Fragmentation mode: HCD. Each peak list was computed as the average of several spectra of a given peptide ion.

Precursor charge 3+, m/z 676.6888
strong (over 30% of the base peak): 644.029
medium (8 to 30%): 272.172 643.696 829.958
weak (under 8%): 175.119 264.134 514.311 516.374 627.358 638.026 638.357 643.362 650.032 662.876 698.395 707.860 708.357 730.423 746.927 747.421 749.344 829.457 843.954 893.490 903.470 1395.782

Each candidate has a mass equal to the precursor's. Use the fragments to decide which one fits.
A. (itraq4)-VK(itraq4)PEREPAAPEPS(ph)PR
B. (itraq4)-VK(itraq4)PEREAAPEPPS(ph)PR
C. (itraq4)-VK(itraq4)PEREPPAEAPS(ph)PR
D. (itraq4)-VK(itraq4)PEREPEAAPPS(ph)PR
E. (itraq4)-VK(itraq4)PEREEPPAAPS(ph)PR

It is D, (itraq4)-VK(itraq4)PEREPEAAPPS(ph)PR.

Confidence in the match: 99%
Identified fragments: y(1) at 175.12, y(2) at 272.17, b(6)++ at 514.31, b(2) at 516.37, b(8)++ at 627.36, p-H3PO4+++ at 644.03, b(9)++ at 662.88, b(10)++ at 698.40, y(13)-H3PO4++ at 707.86, y(13)-H3PO4++ isotope at 708.36, b(11)++ at 746.93, b(11)++ isotope at 747.42, b(13)-H3PO4++ at 829.96, y(14)-H3PO4++ at 843.95, y(9)-H3PO4 at 903.47, b(10) at 1395.78